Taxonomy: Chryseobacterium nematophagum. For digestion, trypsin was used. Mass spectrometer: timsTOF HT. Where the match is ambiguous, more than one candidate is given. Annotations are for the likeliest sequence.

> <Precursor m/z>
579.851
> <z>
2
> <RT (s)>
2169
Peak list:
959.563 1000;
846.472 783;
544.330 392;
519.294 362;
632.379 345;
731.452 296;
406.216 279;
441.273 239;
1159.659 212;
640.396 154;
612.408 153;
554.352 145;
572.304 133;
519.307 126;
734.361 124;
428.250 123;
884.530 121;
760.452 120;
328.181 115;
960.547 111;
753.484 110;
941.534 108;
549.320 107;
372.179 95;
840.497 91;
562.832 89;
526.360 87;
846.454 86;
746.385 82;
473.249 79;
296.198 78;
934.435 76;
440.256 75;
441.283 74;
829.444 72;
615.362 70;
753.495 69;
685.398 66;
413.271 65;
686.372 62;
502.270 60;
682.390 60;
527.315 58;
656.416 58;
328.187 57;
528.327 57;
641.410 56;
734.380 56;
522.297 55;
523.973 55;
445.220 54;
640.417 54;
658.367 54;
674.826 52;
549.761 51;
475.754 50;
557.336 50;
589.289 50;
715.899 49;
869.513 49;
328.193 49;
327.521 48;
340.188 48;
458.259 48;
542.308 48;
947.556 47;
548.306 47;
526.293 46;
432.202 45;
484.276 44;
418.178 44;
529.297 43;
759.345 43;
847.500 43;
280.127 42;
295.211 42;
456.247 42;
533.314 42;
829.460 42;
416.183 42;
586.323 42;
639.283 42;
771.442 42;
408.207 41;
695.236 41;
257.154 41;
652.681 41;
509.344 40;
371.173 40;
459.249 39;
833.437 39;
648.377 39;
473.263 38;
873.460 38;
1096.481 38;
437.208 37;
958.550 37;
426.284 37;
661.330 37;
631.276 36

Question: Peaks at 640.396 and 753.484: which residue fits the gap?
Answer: A gap of 113.088 fits leucine or isoleucine (L/I), residue mass 113.084.

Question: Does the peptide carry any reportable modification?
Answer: The answer is no.

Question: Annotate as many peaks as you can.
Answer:
* 295.211 = b3-H2O
* 296.198 = b3-NH3
* 328.187 = LDV internal
* 406.216 = y3
* 428.250 = b4
* 441.273 = LDVL internal
* 502.270 = y4-NH3
* 519.294 = y4
* 527.315 = b5
* 544.330 = y9^2+
* 612.408 = a6
* 615.362 = y5-NH3
* 632.379 = y5
* 640.396 = b6
* 731.452 = y6
* 753.484 = b7
* 829.444 = y7-NH3
* 846.472 = y7
* 884.530 = b8
* 941.534 = y8-H2O
* 959.563 = y8

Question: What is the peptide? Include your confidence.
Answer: AKLDVLLMQK
Posterior probability: 0.99
Not ruled out: none close

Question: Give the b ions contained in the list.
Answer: b4, b5, b6, b7 and b8.

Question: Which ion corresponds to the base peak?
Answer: Ion: y8. m/z: 959.563. Corresponds to the last 8 residues (LDVLLMQK), charge 1+.